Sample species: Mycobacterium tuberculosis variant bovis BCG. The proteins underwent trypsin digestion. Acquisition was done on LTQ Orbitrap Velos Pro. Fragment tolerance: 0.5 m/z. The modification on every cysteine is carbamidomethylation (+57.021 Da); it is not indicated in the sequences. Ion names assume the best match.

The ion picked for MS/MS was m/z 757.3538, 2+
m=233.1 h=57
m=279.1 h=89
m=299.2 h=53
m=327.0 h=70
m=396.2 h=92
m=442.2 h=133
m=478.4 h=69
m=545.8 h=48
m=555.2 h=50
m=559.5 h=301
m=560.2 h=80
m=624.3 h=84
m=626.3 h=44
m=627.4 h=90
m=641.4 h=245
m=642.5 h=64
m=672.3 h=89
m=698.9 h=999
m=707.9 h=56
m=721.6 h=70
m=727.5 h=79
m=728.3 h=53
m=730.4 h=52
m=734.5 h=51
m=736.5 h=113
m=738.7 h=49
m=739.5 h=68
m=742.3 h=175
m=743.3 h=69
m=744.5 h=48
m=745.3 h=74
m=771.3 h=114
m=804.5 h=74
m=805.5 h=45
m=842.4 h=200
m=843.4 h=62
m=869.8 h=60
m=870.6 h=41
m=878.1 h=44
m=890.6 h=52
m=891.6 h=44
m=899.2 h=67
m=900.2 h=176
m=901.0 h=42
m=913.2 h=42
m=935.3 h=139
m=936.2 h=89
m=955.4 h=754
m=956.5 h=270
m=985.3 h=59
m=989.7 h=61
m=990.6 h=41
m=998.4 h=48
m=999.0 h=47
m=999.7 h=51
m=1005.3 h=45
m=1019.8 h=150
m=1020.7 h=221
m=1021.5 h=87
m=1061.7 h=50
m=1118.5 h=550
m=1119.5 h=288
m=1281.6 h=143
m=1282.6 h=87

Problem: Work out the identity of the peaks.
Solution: 233.1 -> y(2) +DV | 396.2 -> y(3) +Y | 672.3 -> y(5) +LY | 890.6 -> y(7) +FA | 624.3 -> b(5) | 771.3 -> b(6) +F | 842.4 -> b(7) +A | 955.4 -> b(8) +L | 1118.5 -> b(9) +Y | 1281.6 -> b(10) +Y | 641.4 -> b(10)(2+) | 698.9 -> b(11)(2+) +D | 559.5 -> y(4) or b(9)(2+) | 843.4 -> b(7) isotope | 956.5 -> b(8) isotope | 1119.5 -> b(9) isotope | 1282.6 -> b(10) isotope

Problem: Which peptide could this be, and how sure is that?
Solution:
  PHPYEFALYYDV (near certain, 99%)

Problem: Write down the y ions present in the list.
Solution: y2, y3, y5 and y7.

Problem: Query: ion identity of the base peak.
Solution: The ion observed at m/z 698.9 is b(11)(2+). It represents the first 11 residues (PHPYEFALYYD), charge 2+.

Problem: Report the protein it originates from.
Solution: Glutamine synthetase (glnA1, P9WN39), residues 467 to 478.

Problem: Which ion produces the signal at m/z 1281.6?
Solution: m/z 1281.6 corresponds to b(10), i.e. the first 10 residues (PHPYEFALYY), charge 1+.